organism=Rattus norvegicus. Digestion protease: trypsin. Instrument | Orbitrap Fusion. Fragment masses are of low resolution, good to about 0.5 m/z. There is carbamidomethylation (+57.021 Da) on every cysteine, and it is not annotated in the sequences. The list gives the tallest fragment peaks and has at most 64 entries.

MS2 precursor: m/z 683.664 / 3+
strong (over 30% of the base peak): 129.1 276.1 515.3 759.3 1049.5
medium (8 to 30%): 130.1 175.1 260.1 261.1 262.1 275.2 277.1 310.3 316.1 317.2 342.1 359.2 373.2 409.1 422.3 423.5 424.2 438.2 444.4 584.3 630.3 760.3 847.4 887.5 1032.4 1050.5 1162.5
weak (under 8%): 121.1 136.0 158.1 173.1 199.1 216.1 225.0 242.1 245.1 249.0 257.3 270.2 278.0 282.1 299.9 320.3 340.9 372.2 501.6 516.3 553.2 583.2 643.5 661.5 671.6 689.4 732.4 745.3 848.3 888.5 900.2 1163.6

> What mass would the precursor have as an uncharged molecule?
M = (m/z − 1.00728) × 3 = 2047.970 Da.

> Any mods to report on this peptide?
No, nothing to report.

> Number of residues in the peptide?
Its length is 19 residues.

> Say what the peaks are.
- y1, 175.1
- y2, 262.1
- y3, 359.2
- y5, 515.3
- y6, 630.3
- y7, 759.3
- y8, 887.5
- y8++, 444.4
- y14++, 745.3
- b3, 372.2
- b7, 732.4
- b8, 847.4
- b8++, 424.2
- b10, 1049.5
- b11, 1162.5
- y1-NH3, 158.1
- y2-NH3, 245.1
- y3-NH3, 342.1
- b10-NH3, 1032.4
- a1, 129.1
- a2, 216.1
- y7 iso1, 760.3
- b8 iso1, 848.3
- y8 iso1, 888.5
- b10 iso1, 1050.5
- b11 iso1, 1163.6

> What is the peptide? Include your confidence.
RSQTSTADSDLKEDGVPSR
ID confidence: 0.99

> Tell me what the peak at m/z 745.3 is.
Ion y14++ is the peak at m/z 745.3: the last 14 residues (TADSDLKEDGVPSR), charge 2+.

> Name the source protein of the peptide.
MAP/microtubule affinity-regulating kinase 3 (Mark3, Q8VHF0), residues 435 to 453.

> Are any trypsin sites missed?
2: after R1 and K12.

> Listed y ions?
y1, y2, y3, y5, y6, y7, y8 and y14.